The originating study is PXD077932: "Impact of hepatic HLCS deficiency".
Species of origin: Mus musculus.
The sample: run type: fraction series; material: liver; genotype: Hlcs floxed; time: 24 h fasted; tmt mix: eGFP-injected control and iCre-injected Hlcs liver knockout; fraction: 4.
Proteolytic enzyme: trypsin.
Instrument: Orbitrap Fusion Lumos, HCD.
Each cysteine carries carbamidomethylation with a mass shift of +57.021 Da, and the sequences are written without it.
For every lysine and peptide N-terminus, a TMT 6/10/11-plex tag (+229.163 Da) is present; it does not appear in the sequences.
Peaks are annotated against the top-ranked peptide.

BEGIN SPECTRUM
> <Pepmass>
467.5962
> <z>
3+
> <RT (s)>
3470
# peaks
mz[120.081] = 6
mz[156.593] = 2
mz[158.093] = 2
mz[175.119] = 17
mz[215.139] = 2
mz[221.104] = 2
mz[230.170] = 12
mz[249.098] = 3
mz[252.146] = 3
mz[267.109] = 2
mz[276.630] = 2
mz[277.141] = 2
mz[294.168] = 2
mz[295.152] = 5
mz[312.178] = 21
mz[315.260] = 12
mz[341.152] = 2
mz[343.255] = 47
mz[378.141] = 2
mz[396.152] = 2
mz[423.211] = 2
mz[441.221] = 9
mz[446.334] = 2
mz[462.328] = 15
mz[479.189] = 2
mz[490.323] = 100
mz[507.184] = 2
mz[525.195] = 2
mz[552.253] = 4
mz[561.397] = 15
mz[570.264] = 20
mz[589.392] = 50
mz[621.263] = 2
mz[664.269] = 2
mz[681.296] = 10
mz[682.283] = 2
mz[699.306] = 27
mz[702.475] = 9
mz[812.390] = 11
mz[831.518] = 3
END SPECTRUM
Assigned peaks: 175.12 [y1 +R] | 312.18 [y2 +H] | 156.59 [y2 2+] | 441.22 [y3 +E] | 570.26 [y4 +E] | 699.31 [y5 +E] | 812.39 [y6 +L] | 343.26 [b1 +L] | 490.32 [b2 +F] | 589.39 [b3 +V] | 702.48 [b4 +L] | 831.52 [b5 +E] | 158.09 [y1-NH3] | 294.17 [y2-H2O] | 295.15 [y2-NH3] | 423.21 [y3-H2O] | 552.25 [y4-H2O] | 276.63 [y4-H2O 2+] | 681.30 [y5-H2O] | 682.28 [y5-NH3] | 341.15 [y5-H2O 2+] | 315.26 [a1] | 462.33 [a2] | 561.40 [a3] | 249.10 [internal EH-H2O] | 267.11 [internal EH] | 378.14 [internal EEH-H2O] | 396.15 [internal EEH] | 525.20 [internal EEEH] | 120.08 [imm F] | 230.17 [intact tag]
Assignment: LFVLEEEHR, 0.99
Modified residues: only the fixed ones | Formula: C61[13C]4H102N15[15N]O18 | Precursor mass error: +0.4 ppm | Bond coverage: 8 of 8 | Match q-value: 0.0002 | Protein's organism: Mus musculus | Measured neutral mass: 1399.767 Da | Residues the ladder does not order: none